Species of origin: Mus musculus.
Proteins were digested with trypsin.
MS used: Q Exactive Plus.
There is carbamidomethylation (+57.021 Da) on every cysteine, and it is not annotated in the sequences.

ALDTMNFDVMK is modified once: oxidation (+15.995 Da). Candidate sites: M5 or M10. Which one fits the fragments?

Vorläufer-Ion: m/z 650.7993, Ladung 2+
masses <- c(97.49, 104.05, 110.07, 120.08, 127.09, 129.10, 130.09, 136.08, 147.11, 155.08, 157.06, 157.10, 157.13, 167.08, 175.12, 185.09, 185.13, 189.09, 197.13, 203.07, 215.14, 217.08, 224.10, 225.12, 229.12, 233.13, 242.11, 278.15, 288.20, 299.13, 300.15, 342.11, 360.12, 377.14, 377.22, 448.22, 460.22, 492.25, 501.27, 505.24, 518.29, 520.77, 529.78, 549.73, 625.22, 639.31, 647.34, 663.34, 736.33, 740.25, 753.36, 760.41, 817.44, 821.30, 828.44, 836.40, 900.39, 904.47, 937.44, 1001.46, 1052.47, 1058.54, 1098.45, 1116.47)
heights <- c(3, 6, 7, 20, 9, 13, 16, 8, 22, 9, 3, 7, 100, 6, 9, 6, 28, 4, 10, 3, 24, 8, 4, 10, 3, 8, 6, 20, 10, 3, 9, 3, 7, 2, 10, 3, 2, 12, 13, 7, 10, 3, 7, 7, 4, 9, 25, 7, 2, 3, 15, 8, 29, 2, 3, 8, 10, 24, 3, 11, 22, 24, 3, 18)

Take y2 at 278.15, y4 at 492.25 and y6 at 753.36: this evidence fits M5 and not M10. The site of modification is M5; the peptide is ALDTM[+15.9949]NFDVMK.

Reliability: secure
Fragment assignments: y1 = 147.11; y2 = 278.15; y3 = 377.22; y4 = 492.25; y5 = 639.31; y6 = 753.36; y7 = 900.39; y9 = 1116.47; b2 = 185.13; b3 = 300.15; y1-H2O = 129.10; y1-NH3 = 130.09; y6-NH3 = 736.33; y7-CH4SO = 836.40; y8-CH4SO = 937.44; y9-CH4SO = 1052.47; y9-H2O = 1098.45; y9-H2O(2+) = 549.73; a2 = 157.13; internal DT-CO = 189.09; internal DT = 217.08; internal LD = 229.12; internal NFD = 377.14; imm M = 104.05; imm F = 120.08
Another precursor seems to contribute: ELGPSGIETELR/2 at m/z 650.84, with y1 = 175.12; y2 = 288.20; y4 = 518.29; y5 = 647.34; y7 = 817.44; y8 = 904.47; y10 = 1058.54